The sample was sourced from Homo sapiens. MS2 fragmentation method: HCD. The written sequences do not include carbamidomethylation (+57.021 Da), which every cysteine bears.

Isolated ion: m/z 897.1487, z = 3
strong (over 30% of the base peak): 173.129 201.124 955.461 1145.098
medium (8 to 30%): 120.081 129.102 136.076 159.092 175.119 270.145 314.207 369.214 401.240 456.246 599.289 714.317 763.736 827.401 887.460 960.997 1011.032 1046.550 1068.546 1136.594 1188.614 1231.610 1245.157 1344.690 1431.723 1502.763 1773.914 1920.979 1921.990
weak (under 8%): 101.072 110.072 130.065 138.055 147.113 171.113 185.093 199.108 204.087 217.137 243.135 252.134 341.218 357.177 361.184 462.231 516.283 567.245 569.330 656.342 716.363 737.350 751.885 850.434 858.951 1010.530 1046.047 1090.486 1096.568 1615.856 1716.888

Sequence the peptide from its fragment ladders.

Precursor neutral mass is 2688.424 Da (m/z 897.1487, charge state 3+).

y series from the C-terminal end, starting value H2O + H+ (19.018):
y1 175.119: +156.101 = R
y? 361.184: +186.065 = a mass that would fit W, or A + D, or E + G
y? 462.231: +101.047 = T
y? 599.289: +137.058 = H
y? 714.317: +115.028 = D
y? 827.401: +113.084 = L/I
y? 955.461: +128.060 = a mass that would fit Q, or A + G
y? 1068.546: +113.085 = L/I
y? 1231.610: +163.064 = Y
y? 1344.690: +113.080 = L/I
y? 1431.723: +87.033 = S
y? 1502.763: +71.040 = A
y? 1615.856: +113.093 = L/I
y? 1716.888: +101.032 = T
y? 1773.914: +57.026 = G
y? 1920.979: +147.065 = F
Last y ion to MH+: 768.45 = a stretch that the mass alone does not identify

From the N-terminus, the b series, with one proton (1.007) as its origin:
b2 201.124: +200.117 = a mass that would fit L/I + S, or T + V
b3 314.207: +113.083 = L/I
b4 401.240: +87.033 = S

Between the cleavages of b 401.240 and y 1920.979, by the precursor mass: 368.22 = a stretch that the mass alone does not identify

Combined: <200.117>LS<368.22>FGTLASLYL<128.060>LDHT<186.065>R. These steps give only the mass of each gap. Read L as L or I.

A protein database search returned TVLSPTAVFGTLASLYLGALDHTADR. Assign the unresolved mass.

TV weighs 200.116, for the gap of 200.117.
PTAV weighs 368.206, for the gap of 368.22.
GA weighs 128.059, for the gap of 128.060.
AD weighs 186.064, for the gap of 186.065.
The whole peptide comes to 2688.412 Da, against 2688.424 measured.

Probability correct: 0.99
Fragment matches: Imm-H (110.07), Imm-F (120.08), Imm-Y (136.08), internal AV (171.11), a2 (173.13), y1 (175.12), internal SP (185.09), internal PT (199.11), b2 (201.12), internal PTA-H2O (252.13), internal PTA (270.15), b3 (314.21), internal SPTA (357.18), y3 (361.18), internal PTAV (369.21), b4 (401.24), y4 (462.23), internal PTAVF (516.28), y5 (599.29), y6 (714.32), y13²⁺ (716.36), y14²⁺ (751.89), y7 (827.40), y16-NH3²⁺ (850.43), y16²⁺ (858.95), y17²⁺ (887.46), y9 (955.46), y18²⁺ (961.00), y19²⁺ (1010.53), y19²⁺ M+1 (1011.03), y20²⁺ (1046.05), y20²⁺ M+1 (1046.55), y10 (1068.55), y21²⁺ (1096.57), y22-NH3²⁺ (1136.59), y22²⁺ (1145.10), y23²⁺ (1188.61), y11 (1231.61), y24²⁺ (1245.16), y12 (1344.69), y13 (1431.72), y14 (1502.76), y15 (1615.86), y16 (1716.89), y17 (1773.91), y18 (1920.98), y18 M+1 (1921.99)